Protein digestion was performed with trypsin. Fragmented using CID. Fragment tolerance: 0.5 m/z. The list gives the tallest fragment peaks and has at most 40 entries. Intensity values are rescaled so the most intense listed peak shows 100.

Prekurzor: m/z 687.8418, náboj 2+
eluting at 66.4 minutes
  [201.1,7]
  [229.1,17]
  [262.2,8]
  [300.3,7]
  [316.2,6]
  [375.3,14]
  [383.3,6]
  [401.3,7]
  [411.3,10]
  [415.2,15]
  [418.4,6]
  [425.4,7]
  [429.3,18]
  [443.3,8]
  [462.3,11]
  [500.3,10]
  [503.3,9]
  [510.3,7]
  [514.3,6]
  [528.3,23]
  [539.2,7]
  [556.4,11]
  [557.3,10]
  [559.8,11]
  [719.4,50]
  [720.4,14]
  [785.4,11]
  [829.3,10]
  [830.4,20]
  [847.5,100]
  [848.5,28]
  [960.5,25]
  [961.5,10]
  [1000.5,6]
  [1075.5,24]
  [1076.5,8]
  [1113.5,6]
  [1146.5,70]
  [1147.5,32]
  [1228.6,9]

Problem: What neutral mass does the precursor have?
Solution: It is 1373.669 Da, since (m/z − 1.00728) × 2 gives that value.

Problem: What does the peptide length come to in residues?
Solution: Residues: 12.

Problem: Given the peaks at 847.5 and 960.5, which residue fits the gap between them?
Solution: The separation is 113.0, consistent with leucine or isoleucine (L/I) at residue mass 113.1.

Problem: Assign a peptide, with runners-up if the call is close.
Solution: VEADIQESQLDK [confident, 99%]

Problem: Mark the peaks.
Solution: 201.1 [a2], 229.1 [b2], 262.2 [y2], 300.3 [b3], 375.3 [y3], 415.2 [b4], 500.3 [a5], 503.3 [y4], 510.3 [b5-H2O], 528.3 [b5], 719.4 [y6], 720.4 [y6 iso1], 785.4 [b7], 829.3 [y7-H2O], 830.4 [y7-NH3], 847.5 [y7], 848.5 [y7 iso1], 960.5 [y8], 961.5 [y8 iso1], 1000.5 [b9], 1075.5 [y9], 1076.5 [y9 iso1], 1113.5 [b10], 1146.5 [y10], 1147.5 [y10 iso1], 1228.6 [b11]